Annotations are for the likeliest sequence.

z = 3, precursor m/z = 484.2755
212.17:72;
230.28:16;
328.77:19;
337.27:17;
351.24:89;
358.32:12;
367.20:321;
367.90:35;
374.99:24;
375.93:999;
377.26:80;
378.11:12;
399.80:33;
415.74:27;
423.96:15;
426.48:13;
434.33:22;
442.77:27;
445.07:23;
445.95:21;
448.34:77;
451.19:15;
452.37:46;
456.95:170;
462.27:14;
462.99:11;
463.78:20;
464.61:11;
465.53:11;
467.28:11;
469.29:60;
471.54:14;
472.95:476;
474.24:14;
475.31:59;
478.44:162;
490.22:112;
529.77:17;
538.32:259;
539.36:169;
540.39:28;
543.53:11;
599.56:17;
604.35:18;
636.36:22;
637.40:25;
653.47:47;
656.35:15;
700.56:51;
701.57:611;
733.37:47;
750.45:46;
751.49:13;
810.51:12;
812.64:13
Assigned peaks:
m/z 375.93: y4²⁺
m/z 701.57: b4
m/z 456.95: b6²⁺
m/z 478.44: p-H2O³⁺
m/z 490.22: b2
m/z 351.24: b4²⁺
m/z 377.26: b1
m/z 653.47: y3
m/z 750.45: y4
m/z 399.80: b5²⁺
m/z 636.36: y3-NH3
m/z 751.49: y4 13C
m/z 378.11: b1 13C
Ranking:
1. (+229.16)-M(+15.99)IPNPNYK(+229.16), 0.99
Modifications: a TMT 6/10/11-plex tag on the N-terminus, oxidation on M1 and a TMT 6/10/11-plex tag on K8 | Mass error: -0.6 ppm | Explained intensity: 52% | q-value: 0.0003 | Organism: Paratrimastix pyriformis | Neutral mass: 1449.805 Da | Order not shown by the fragments: P3-N4, Y7-K8

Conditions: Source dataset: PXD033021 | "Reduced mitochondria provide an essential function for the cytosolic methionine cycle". The origin of the sample is Paratrimastix pyriformis. Enzymatic digestion was performed using trypsin. MS instrument: Orbitrap Fusion | fragmentation: CID. Fragment m/z values are accurate only to about 0.5.